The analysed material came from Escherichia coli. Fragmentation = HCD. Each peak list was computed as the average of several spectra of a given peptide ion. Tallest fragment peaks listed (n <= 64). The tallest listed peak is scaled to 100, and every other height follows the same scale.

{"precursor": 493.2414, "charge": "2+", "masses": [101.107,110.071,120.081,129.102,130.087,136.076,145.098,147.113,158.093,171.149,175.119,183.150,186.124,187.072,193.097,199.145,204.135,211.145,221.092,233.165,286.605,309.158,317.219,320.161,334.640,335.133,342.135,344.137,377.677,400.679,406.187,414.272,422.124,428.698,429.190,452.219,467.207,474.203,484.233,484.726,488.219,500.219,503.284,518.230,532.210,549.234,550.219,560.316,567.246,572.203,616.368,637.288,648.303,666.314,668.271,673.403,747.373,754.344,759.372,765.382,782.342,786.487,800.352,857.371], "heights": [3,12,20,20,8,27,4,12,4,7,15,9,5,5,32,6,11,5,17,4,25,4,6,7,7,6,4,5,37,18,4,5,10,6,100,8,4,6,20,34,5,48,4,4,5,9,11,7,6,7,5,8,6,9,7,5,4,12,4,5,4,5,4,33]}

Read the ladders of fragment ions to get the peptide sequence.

The neutral mass calculated from the precursor m/z 493.2414 and charge 2+ is 984.468 Da.

y series, C-terminal end first, starting from the mass of water plus a proton (19.018):
y1 147.113: +128.095 = K
y2 204.135: +57.022 = G
y3 317.219: +113.084 = L/I
y4 414.272: +97.053 = P
y5 567.246: +152.974 = D(+37.96)
y6 666.314: +99.068 = V
y7 765.382: +99.068 = V
Remaining mass between the last y ion and MH+: 220.09 = perhaps G + Y (order unknown)

b ions in order from the N-terminus, measured from a proton (1.007):
b2 221.092: +220.085 = perhaps G + Y (order unknown)
b3 320.161: +99.069 = V
b? 782.342: +462.181 = a gap, left open
The last b ion falls 185.12 short of MH+ minus water, which corresponds to perhaps G + K (order unknown)

These steps get as far as <gap 220.085>VVD(k)PLGK, leaving the gaps open. I and L are not distinguished.

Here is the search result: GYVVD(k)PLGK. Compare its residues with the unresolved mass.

220.085: GY, 220.085 by calculation
Calculated mass 984.468 Da; observed 984.468 Da.

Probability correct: 99%
Matched peaks: 484.726 = p-NH3^2+, 193.097 = a2, 136.076 = imm Y, 484.233 = p-H2O^2+, 129.102 = y1-H2O, 221.092 = b2, 754.344 = a7, 147.113 = y1, 204.135 = y2, 666.314 = y6, 130.087 = y1-NH3, 320.161 = b3, 317.219 = y3, 648.303 = y6-H2O, 567.246 = y5, 765.382 = y7, 414.272 = y4, 186.124 = y2-H2O, 747.373 = y7-H2O, 782.342 = b7, 101.107 = imm K